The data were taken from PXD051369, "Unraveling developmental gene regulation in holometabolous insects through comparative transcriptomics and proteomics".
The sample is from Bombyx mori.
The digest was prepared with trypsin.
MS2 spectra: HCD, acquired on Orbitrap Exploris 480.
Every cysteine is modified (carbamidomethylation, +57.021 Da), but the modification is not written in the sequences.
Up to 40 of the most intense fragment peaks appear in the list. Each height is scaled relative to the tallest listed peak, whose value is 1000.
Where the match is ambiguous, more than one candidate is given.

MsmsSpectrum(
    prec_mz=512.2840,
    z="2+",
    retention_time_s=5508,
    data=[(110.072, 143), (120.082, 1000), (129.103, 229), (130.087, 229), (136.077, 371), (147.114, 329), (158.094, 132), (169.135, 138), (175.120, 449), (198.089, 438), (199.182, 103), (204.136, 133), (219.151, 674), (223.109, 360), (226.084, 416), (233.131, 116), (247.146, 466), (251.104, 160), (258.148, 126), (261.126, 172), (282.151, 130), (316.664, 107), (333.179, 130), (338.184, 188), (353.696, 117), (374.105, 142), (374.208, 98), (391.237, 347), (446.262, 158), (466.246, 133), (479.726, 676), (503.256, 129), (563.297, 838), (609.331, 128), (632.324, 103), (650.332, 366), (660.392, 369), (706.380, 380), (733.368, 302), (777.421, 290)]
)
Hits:
* VFAPYLEGK (almost certain, 99%)
Share of listed intensity explained: 43% | Backbone bonds with an ion: 7 of 8 | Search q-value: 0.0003 | Neutral mass: 1022.553 Da | Stretches of unproven order: V1-F2
Peak identities: 120.082 [imm(F)]; 129.103 [y1-H2O]; 130.087 [y1-NH3]; 136.077 [imm(Y)]; 147.114 [y1]; 204.136 [y2]; 219.151 [a2]; 247.146 [b2]; 333.179 [y3]; 353.696 [y6++]; 374.208 [int(PYL)]; 446.262 [y4]; 503.256 [int(PYLE)]; 609.331 [y5]; 706.380 [y6]; 777.421 [y7]